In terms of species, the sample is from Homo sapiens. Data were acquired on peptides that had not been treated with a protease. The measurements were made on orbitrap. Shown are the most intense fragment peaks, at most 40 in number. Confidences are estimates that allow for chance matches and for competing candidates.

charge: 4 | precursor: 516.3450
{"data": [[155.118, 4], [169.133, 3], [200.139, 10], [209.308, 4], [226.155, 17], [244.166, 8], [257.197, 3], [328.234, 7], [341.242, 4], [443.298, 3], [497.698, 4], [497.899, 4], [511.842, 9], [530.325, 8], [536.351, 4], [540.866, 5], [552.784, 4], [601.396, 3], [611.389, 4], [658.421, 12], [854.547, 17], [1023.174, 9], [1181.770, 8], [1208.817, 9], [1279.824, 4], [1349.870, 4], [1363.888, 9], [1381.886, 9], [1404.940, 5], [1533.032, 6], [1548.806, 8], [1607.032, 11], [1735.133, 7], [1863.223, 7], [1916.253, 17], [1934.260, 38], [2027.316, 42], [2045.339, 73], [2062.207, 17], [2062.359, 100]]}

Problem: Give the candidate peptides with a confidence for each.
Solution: KAKKPKTVKAKPVKASKPK
Reliability: confident, 99%

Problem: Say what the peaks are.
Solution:
2062.359: parent
1934.260: y18
226.155: y2-H2O
854.547: y8
1916.253: b18
658.421: y6
1607.032: y15
200.139: b2
511.842: parent-H2O++++
1381.886: y13
1208.817: b11
244.166: y2
1181.770: y11
530.325: y5
1735.133: y16
328.234: b3
1863.223: y17
1533.032: b14
1404.940: b13
540.866: b10++
611.389: int PVKASK
341.242: b6++
536.351: y15+++
257.197: int KK

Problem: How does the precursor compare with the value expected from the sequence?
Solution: Since the calculated m/z is 516.3451, the error works out to -0.2 ppm.

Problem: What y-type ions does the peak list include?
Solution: y2, y5, y6, y8, y11, y13, y15, y16, y17 and y18.

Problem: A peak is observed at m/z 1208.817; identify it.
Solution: The annotation at m/z 1208.817 is b11, which stands for the first 11 residues (KAKKPKTVKAK), charge 1+.